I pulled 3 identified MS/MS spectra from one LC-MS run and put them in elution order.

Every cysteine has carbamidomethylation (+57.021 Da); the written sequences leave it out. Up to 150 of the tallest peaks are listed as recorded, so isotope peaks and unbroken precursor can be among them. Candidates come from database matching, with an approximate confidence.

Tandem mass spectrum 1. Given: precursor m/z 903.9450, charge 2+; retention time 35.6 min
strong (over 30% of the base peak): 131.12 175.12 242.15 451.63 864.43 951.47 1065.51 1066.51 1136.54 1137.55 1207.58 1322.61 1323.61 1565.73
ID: LQSGVDAANSAAQQYQR, very high
Fragment assignments: 175.12: y1 | 242.15: b2 | 864.43: y7 | 951.47: y8 | 1065.51: y9 | 1066.51: y9 M+1 | 1136.54: y10 | 1137.55: y10 M+1 | 1207.58: y11 | 1322.61: y12 | 1323.61: y12 M+1 | 1565.73: y15

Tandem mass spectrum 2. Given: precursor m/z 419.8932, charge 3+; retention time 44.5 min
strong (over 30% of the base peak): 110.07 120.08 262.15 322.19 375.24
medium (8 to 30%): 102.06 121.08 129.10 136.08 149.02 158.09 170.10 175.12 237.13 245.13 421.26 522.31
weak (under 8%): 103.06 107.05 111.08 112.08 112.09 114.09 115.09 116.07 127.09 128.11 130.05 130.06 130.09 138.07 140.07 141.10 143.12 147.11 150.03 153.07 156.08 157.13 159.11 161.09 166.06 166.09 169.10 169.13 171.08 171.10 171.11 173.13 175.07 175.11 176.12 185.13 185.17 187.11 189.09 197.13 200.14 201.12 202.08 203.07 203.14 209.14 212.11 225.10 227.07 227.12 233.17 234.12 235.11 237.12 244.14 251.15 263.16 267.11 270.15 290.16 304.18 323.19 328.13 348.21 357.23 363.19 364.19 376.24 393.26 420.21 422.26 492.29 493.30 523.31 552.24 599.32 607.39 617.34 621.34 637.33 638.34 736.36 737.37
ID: ALHVAEDFISR, very high
Fragment assignments: 102.06: imm E | 110.07: imm H | 111.08: imm H M+1 | 112.09: imm R-NH3 | 120.08: imm F | 121.08: imm F M+1 | 143.12: internal VA-CO | 157.13: a2 | 158.09: y1-NH3 | 171.11: internal VA | 173.13: internal IS-CO | 175.12: y1 | 176.12: y1 M+1 | 185.13: b2 | 201.12: internal IS | 209.14: internal HV-CO | 237.13: internal HV | 244.14: y2-H2O | 245.13: y2-NH3 | 251.15: internal LH | 262.15: y2 | 263.16: y2 M+1 | 304.18: b3-H2O | 322.19: b3 | 323.19: b3 M+1 | 357.23: y3-H2O | 375.24: y3 | 376.24: y3 M+1 | 421.26: internal LHVA | 422.26: internal LHVA M+1 | 492.29: b5 | 493.30: b5 M+1 | 522.31: y4 | 523.31: y4 M+1 | 621.34: b6 | 637.33: y5 | 638.34: y5 M+1 | 736.36: b7 | 737.37: b7 M+1

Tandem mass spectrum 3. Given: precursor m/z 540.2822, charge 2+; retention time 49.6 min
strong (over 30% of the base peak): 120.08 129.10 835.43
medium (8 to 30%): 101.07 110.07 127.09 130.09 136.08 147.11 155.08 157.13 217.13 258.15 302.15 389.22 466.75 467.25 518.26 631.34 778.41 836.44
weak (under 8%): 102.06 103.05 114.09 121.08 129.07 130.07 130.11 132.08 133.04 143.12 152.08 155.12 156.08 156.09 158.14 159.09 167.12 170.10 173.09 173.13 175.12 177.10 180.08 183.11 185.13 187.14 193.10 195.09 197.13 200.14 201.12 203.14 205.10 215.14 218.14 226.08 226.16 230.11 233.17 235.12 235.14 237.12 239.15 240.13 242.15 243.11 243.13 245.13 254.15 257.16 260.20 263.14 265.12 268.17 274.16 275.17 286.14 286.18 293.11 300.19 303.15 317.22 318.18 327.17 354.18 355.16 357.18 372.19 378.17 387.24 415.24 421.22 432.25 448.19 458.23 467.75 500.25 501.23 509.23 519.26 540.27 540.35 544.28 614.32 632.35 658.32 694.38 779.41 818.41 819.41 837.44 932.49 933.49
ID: FPGFLENQK, very high
Fragment assignments: 101.07: imm Q | 102.06: imm E | 120.08: imm F | 121.08: imm F M+1 | 127.09: internal PG-CO | 129.10: y1-H2O | 130.09: y1-NH3 | 130.11: y1-H2O M+1 | 147.11: y1 | 155.08: internal PG | 156.09: internal PG M+1 | 177.10: internal GF-CO | 205.10: internal GF | 215.14: internal LE-CO | 217.13: a2 | 218.14: a2 M+1 | 243.11: internal NQ | 243.13: internal LE | 245.13: b2 | 257.16: y2-H2O | 258.15: y2-NH3 | 274.16: a3 | 275.17: y2 | 302.15: b3 | 303.15: b3 M+1 | 318.18: internal GFL | 357.18: internal LEN | 372.19: y3-NH3 | 389.22: y3 | 415.24: internal PGFL | 458.23: y8-NH3++ | 466.75: y8++ | 467.25: y8++ M+1 | 467.75: y8++ M+2 | 500.25: y4-H2O | 501.23: y4-NH3 | 518.26: y4 | 519.26: y4 M+1 | 544.28: internal PGFLE | 614.32: y5-NH3 | 631.34: y5 | 632.35: y5 M+1 | 658.32: internal PGFLEN | 778.41: y6 | 779.41: y6 M+1 | 818.41: y7-NH3 | 819.41: y7-NH3 M+1 | 835.43: y7 | 836.44: y7 M+1 | 837.44: y7 M+2 | 932.49: y8 | 933.49: y8 M+1

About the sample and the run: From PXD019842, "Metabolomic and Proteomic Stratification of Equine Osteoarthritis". Sample from Equus caballus. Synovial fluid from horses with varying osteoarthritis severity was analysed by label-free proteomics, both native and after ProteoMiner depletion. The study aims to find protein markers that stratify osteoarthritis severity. Sample conditions: material: synovial fluid; extract: ProteoMiner depleted. Digestion: trypsin. Acquired on Q Exactive.